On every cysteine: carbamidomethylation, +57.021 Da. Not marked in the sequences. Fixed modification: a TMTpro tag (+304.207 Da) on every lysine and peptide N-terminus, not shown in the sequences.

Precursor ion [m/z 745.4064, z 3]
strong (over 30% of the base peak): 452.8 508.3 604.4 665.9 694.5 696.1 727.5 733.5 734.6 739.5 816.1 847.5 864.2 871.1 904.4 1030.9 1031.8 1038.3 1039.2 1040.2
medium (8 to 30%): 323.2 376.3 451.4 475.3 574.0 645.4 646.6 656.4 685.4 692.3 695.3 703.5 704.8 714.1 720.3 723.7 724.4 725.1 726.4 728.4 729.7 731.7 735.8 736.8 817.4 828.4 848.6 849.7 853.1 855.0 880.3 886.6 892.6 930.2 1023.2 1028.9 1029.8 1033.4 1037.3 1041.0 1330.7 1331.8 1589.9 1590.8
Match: unidentified
Measured neutral mass: 2233.197 Da

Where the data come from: Organism: Homo sapiens. The digest was prepared with trypsin. Recorded with CID fragmentation (instrument: Orbitrap Fusion). MS2 resolution: low (0.5 m/z tolerance).